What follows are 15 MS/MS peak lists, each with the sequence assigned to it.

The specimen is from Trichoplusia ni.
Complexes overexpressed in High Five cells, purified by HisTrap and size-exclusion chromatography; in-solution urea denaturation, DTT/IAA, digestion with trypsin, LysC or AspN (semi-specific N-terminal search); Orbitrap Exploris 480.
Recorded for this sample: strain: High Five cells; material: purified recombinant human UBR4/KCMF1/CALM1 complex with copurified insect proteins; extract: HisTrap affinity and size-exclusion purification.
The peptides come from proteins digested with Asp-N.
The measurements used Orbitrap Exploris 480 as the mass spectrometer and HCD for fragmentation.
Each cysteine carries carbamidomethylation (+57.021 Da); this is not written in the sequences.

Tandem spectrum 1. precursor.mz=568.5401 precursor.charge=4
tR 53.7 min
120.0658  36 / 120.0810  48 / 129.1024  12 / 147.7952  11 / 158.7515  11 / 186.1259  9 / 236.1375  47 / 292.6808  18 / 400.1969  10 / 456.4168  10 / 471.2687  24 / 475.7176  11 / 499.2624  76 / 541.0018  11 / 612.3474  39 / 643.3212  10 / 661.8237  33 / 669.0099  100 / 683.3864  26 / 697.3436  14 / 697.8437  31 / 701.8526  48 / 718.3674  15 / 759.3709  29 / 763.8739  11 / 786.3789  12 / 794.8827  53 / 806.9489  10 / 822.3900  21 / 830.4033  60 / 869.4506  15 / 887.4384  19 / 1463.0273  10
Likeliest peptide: DGRAVLAADTHHRVRAYDFT - 0.90
Marked peaks:
120.0658  y1
120.0810  imm F
400.1969  b4
471.2687  a5
499.2624  b5
612.3474  b6
669.0099  b18^3
683.3864  b7
701.8526  y11^2
759.3709  y12^2
786.3789  y13-NH3^2
794.8827  y13^2
830.4033  y14^2
869.4506  b9

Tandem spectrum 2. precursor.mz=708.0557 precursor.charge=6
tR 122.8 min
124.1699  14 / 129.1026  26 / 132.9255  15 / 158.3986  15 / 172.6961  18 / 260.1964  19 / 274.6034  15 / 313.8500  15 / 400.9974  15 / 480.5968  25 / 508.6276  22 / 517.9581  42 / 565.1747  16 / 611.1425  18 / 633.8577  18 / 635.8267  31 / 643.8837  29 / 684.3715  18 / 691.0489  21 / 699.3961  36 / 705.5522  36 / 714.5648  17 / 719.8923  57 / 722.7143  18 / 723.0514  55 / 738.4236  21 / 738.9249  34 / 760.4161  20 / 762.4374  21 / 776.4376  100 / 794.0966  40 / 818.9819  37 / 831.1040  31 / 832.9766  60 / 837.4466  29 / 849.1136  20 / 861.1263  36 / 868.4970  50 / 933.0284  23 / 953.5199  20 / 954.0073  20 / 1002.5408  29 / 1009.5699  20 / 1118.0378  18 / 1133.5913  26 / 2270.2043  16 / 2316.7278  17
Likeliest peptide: DRAALKALERENALLAQTIAELRAGGAAVHMGSDELIQLK - 0.90
Marked peaks:
129.1026  y1-H2O
260.1964  y2
517.9581  b14^3
635.8267  y11^2
684.3715  b12^2
719.8923  b13^2
722.7143  y21^3
760.4161  y22^3
776.4376  b14^2
794.0966  y23^3
832.9766  b15^2
868.4970  b16^2
1002.5408  y9
1133.5913  y10

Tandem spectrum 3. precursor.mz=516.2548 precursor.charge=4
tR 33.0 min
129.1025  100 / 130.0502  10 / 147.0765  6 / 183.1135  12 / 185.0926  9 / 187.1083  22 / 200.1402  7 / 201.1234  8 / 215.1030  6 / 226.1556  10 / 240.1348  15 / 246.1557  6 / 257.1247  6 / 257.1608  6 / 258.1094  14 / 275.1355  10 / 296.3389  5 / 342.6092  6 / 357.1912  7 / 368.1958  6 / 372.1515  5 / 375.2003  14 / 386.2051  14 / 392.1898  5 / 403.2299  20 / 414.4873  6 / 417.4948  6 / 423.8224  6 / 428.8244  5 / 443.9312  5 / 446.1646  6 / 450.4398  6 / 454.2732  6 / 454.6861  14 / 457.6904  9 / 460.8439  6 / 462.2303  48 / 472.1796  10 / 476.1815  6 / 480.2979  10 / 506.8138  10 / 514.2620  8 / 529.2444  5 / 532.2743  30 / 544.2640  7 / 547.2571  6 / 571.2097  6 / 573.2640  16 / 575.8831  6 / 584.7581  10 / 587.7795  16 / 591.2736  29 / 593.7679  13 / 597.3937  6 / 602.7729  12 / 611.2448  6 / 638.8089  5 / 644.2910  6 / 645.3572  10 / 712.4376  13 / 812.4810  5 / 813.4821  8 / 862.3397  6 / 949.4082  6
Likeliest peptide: DVKGDEKESSEVNIEKQQ - 0.90
Marked peaks:
130.0502  y1-NH3
147.0765  y1
187.1083  a2
215.1030  b2
257.1247  y2-H2O
258.1094  y2-NH3
275.1355  y2
386.2051  y3-NH3
403.2299  y3
514.2620  y4-H2O
529.2444  b10-H2O^2
532.2743  y4
593.7679  b11-H2O^2
602.7729  b11^2
644.2910  b6
645.3572  y5

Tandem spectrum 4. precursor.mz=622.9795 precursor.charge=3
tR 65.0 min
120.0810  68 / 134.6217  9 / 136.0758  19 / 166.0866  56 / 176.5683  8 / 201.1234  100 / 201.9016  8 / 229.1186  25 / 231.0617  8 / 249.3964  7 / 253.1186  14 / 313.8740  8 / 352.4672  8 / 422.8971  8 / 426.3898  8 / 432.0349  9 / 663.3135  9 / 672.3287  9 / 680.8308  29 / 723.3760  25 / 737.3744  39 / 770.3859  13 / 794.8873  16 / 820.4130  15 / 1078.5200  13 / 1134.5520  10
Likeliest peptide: DIVECKRITKDDDIF - 0.90
Marked peaks:
120.0810  imm F
166.0866  y1
201.1234  a2
229.1186  b2
231.0617  int. DD
737.3744  b12^2
770.3859  y12^2
794.8873  b13^2

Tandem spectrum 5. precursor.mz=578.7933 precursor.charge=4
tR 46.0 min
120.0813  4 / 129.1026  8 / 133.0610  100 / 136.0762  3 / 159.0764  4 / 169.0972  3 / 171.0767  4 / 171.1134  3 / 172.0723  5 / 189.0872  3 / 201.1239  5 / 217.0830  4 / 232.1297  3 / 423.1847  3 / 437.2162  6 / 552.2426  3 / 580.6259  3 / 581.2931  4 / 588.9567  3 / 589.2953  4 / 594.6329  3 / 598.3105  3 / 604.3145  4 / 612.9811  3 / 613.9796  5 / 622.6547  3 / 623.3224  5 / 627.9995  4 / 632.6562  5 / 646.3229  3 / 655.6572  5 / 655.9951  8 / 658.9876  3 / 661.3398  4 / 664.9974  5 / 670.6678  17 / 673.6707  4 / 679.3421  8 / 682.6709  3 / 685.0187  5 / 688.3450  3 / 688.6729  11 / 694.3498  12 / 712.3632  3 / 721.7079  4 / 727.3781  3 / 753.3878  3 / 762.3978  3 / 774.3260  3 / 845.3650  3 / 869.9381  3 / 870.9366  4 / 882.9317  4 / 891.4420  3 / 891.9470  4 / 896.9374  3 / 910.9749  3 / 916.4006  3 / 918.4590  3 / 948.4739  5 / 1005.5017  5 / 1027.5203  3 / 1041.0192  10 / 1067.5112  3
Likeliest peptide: DAIHDKTSQAKEKASEVGNAVN - 0.90
Marked peaks:
133.0610  y1
159.0764  a2
171.0767  int. TS-H2O
171.1134  int. AV
172.0723  int. GN
189.0872  int. TS
217.0830  int. SE
232.1297  y2
437.2162  b4
552.2426  b5
580.6259  b16^3
598.3105  b11^2
623.3224  y12^2
632.6562  b18^3
670.6678  b19^3
694.3498  b20^3
727.3781  b21^3
753.3878  b14-H2O^2
762.3978  b14^2
948.4739  b18^2
1005.5017  b19^2
1041.0192  b20^2
1067.5112  b10

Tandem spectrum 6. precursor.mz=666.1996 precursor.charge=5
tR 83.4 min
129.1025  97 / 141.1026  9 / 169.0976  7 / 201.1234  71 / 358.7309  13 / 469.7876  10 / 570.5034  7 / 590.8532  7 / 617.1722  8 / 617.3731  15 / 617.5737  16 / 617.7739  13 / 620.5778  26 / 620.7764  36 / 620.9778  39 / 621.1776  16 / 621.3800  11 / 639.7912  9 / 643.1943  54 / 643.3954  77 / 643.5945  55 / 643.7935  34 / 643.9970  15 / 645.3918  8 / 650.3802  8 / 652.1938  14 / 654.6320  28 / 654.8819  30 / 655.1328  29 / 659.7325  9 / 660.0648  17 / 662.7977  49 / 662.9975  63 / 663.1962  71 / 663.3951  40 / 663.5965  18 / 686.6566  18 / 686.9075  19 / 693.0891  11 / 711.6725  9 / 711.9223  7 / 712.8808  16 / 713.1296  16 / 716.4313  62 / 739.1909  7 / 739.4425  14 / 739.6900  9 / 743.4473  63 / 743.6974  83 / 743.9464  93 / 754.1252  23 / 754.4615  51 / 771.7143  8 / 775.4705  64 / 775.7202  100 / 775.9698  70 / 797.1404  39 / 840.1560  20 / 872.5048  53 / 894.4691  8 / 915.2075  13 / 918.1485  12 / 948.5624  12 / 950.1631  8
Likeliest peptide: DIKKVKPEEIAVPRLQSPLNILERRKSVA - 0.90
Marked peaks:
201.1234  a2
358.7309  y6^2
469.7876  b8^2
590.8532  b10^2
620.5778  y27^5
620.7764  y27^5 13C
620.9778  y27^5 13C2
621.1776  y27^5 13C3
643.1943  y28^5
643.3954  y28^5 13C
643.5945  y28^5 13C2
643.7935  y28^5 13C3
659.7325  y17^3
660.0648  y17^3 13C
662.7977  precursor-NH3^5
662.9975  precursor-NH3^5 13C
663.1962  precursor-NH3^5 13C2
663.3951  precursor-NH3^5 13C3
716.4313  y19^3
754.1252  y20^3
754.4615  y20^3 13C
797.1404  y21^3
840.1560  y22^3
872.5048  y23^3
915.2075  y24^3

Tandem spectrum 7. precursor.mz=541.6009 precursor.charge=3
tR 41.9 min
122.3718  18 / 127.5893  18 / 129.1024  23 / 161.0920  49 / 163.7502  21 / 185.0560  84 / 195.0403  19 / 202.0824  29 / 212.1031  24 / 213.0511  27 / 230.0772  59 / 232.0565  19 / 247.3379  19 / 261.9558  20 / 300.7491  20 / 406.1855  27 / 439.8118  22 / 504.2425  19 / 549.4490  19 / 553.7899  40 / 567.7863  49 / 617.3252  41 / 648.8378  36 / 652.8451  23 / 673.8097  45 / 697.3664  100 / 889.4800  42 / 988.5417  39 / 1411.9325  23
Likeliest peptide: DNPNGHVDTSRGIVAA - 0.90
Marked peaks:
161.0920  y2
202.0824  a2
212.1031  int. NP
213.0511  b2-NH3
230.0772  b2
406.1855  int. PNGH
648.8378  y13^2
673.8097  b13-NH3^2
697.3664  y14^2
889.4800  y9
988.5417  y10

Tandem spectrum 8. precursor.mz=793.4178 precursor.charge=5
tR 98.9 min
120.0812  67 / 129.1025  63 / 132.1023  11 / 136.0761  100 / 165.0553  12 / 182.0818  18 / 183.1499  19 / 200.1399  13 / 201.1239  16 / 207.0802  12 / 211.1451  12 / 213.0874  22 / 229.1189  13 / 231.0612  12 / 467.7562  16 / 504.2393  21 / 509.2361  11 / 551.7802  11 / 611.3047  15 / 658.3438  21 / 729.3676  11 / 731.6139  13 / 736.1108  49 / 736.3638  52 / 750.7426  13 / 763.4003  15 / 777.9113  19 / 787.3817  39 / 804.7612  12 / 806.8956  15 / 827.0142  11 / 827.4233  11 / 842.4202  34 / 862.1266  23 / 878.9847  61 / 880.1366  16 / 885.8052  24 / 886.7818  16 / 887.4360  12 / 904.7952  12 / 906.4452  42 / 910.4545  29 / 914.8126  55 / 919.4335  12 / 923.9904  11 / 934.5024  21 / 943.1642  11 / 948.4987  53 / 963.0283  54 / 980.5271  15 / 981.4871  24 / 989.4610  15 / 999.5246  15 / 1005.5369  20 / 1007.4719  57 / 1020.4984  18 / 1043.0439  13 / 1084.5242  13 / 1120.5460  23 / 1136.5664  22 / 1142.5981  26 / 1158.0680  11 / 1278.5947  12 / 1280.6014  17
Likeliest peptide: DEKTLAEYGLTSATAKAQCPAPIGLALRKENGEFEAL - 0.90
Marked peaks:
120.0812  imm F
132.1023  y1
136.0761  imm Y
183.1499  int. PI-CO
200.1399  int. AK
211.1451  int. PI
504.2393  b9^2
551.7802  b10-H2O^2
611.3047  b11^2
658.3438  b6
736.3638  b21^3
787.3817  b7
804.7612  y22^3
862.1266  y24^3
878.9847  y16^2
885.8052  y25^3
886.7818  b26^3
914.8126  y26^3
948.4987  y27^3
963.0283  y18^2
989.4610  b9-H2O
1007.4719  b9
1043.0439  y19^2
1120.5460  b10
1142.5981  y21^2

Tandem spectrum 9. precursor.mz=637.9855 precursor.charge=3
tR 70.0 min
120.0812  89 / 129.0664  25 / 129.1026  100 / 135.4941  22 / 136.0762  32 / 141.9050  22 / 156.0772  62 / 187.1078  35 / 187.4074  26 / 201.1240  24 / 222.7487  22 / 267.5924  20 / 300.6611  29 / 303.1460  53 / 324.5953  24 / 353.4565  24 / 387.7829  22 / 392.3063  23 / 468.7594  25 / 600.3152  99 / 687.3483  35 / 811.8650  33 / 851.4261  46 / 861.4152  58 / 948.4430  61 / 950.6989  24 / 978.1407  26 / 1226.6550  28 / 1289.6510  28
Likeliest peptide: DKKSTFGSLSSSSPSIFH - 0.90
Marked peaks:
120.0812  imm F
156.0772  y1
201.1240  int. SL
300.6611  y5^2
303.1460  y2
600.3152  y5
687.3483  y6
851.4261  b8
861.4152  y8
948.4430  y9

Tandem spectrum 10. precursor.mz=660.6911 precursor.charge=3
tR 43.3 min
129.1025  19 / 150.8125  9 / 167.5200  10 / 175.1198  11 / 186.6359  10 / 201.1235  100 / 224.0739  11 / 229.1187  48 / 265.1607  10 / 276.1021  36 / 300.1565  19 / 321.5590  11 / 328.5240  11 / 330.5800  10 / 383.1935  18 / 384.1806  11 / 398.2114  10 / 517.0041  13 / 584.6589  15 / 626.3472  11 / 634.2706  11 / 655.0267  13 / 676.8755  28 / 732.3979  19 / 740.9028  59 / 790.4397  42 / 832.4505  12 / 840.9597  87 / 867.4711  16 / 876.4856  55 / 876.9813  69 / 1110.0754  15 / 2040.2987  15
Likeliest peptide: DLATVQTLQRKHEGVER - 0.90
Marked peaks:
175.1198  y1
201.1235  a2
229.1187  b2
300.1565  b3
383.1935  b4-H2O
584.6589  y15^3
626.3472  y10^2
655.0267  precursor-NH3^3
676.8755  y11^2
732.3979  y12-NH3^2
740.9028  y12^2
790.4397  y13^2
832.4505  y14-NH3^2
840.9597  y14^2
867.4711  y15-H2O^2
876.4856  y15^2
876.9813  y15^2 13C

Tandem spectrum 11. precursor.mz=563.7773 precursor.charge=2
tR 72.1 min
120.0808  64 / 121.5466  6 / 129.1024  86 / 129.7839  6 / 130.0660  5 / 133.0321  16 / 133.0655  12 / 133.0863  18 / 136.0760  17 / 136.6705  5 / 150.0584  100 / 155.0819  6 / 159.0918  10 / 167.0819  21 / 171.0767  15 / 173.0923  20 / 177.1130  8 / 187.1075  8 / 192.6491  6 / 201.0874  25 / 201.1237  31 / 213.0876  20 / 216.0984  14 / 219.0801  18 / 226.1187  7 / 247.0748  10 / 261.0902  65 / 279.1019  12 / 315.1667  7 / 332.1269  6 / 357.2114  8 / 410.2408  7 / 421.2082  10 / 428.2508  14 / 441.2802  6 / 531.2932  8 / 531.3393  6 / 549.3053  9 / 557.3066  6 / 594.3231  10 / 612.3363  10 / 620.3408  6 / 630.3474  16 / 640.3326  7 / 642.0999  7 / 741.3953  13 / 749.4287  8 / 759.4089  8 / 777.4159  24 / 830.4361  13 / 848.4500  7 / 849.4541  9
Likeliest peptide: DLKATTFAEM - 0.99
Marked peaks:
120.0808  imm F
150.0584  y1
155.0819  int. AT-H2O
173.0923  int. AT
201.0874  int. AE
201.1237  a2
261.0902  y2-H2O
279.1019  y2
332.1269  y3-H2O
357.2114  b3
410.2408  b4-H2O
421.2082  int. ATTF
428.2508  b4
612.3363  b6-H2O
630.3474  b6
759.4089  b7-H2O
777.4159  b7
830.4361  b8-H2O
848.4500  b8

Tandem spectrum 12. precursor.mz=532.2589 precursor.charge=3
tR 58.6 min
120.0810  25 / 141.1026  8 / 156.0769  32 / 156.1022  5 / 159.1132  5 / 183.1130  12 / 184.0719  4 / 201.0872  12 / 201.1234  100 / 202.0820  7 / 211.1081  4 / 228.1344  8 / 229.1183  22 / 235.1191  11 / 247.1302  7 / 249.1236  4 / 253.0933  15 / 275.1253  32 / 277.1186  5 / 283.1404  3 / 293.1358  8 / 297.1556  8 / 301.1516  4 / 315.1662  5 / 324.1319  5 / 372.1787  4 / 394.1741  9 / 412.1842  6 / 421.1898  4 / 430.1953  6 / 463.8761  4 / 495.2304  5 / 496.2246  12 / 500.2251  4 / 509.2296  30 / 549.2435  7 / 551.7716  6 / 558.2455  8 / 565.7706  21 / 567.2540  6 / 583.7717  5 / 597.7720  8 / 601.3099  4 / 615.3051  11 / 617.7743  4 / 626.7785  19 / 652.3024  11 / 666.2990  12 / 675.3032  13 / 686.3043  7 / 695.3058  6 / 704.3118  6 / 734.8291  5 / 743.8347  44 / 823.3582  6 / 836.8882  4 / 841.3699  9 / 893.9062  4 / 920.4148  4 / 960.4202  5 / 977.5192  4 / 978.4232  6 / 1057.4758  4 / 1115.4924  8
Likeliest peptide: DHAEAEARHLVFEA - 0.90
Marked peaks:
120.0810  imm F
201.0872  y2-H2O
253.0933  b2
324.1319  b3
500.2251  b9-H2O^2
509.2296  b9^2
565.7706  b10^2
615.3051  b11^2

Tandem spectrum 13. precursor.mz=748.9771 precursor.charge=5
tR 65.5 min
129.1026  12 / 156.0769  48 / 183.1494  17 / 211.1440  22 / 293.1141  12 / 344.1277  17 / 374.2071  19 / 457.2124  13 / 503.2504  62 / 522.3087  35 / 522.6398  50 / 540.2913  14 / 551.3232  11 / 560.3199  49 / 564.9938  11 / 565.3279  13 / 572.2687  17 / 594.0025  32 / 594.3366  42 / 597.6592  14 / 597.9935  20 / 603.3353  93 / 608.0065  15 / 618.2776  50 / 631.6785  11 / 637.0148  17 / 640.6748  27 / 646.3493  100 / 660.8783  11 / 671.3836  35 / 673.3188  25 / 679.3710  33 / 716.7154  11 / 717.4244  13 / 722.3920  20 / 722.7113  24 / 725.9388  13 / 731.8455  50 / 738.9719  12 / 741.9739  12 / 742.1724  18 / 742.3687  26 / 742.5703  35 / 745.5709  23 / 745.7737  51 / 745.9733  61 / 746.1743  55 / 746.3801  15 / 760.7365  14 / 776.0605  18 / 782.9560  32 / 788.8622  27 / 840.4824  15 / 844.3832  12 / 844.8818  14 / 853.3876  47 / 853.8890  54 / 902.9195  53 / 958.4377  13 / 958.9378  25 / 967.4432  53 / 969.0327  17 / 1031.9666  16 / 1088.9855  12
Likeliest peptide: DVRSNRVRALLGLNNEEVENPNYRNYDKQQH - 0.90
Marked peaks:
156.0769  y1
522.3087  b14^3
522.6398  b14^3 13C
540.2913  y4
560.3199  b15^3
603.3353  b16^3
646.3493  b17^3
660.8783  b12-NH3^2
679.3710  b18^3
717.4244  b13-NH3^2
722.3920  b19^3
725.9388  b13^2
731.8455  y11^2
745.5709  precursor-NH3^5
745.7737  precursor-NH3^5 13C
745.9733  precursor-NH3^5 13C2
746.1743  precursor-NH3^5 13C3
782.9560  b14^2
788.8622  y12^2
844.3832  y13-H2O^2
844.8818  y13-NH3^2
853.3876  y13^2
853.8890  y13^2 13C
902.9195  y14^2
958.4377  y15-H2O^2
958.9378  y15-NH3^2
967.4432  y15^2
1031.9666  y16^2
1088.9855  y17^2

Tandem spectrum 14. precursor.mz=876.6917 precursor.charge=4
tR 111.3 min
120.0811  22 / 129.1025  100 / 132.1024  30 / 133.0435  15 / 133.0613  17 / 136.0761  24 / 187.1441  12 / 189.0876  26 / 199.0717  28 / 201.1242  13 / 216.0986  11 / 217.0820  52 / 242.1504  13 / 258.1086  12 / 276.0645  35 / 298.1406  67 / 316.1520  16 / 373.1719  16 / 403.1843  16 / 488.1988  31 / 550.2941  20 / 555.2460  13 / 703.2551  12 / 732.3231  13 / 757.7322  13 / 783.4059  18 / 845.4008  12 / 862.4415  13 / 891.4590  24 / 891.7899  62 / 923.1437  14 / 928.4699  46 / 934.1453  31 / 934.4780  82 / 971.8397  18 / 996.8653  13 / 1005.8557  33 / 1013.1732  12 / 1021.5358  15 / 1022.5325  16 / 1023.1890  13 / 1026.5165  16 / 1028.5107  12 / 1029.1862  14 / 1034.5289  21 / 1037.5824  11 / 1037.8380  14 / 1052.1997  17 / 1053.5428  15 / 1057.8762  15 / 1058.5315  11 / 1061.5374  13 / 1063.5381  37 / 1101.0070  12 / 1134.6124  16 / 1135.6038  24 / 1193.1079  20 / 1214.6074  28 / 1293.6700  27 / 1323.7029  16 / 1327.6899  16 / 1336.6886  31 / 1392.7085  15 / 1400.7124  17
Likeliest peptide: DTVSSTIQSTVDTTQRVAQSAIDTSKTYATTAR - 0.90
Marked peaks:
136.0761  imm Y
189.0876  a2
199.0717  b2-H2O
217.0820  b2
298.1406  b3-H2O
316.1520  b3
403.1843  b4
550.2941  y10^2
783.4059  y7
862.4415  y24^3
891.4590  y25^3
891.7899  y25^3 13C
934.1453  y26^3
934.4780  y26^3 13C
971.8397  y27^3
1063.5381  y30^3
1135.6038  y21^2
1193.1079  y22^2
1214.6074  y11
1327.6899  y12
1336.6886  y25^2
1400.7124  y26^2

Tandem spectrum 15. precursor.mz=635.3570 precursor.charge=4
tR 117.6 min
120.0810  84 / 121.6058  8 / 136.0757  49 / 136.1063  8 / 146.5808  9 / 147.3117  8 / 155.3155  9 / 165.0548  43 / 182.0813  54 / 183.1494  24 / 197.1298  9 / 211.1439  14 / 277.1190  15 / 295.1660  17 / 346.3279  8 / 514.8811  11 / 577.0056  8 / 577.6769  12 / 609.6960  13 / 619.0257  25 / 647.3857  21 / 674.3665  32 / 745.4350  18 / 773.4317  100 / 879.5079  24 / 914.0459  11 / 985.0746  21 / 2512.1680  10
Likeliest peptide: DRALFAVPKNYKLVAAPLFELY - 0.90
Marked peaks:
120.0810  imm F
136.0757  imm Y
182.0813  y1
183.1494  int. PL-CO
197.1298  int. VP
211.1439  int. PL
277.1190  int. FE
295.1660  y2
619.0257  b17^3
674.3665  b6
745.4350  a7
773.4317  b7
879.5079  b16^2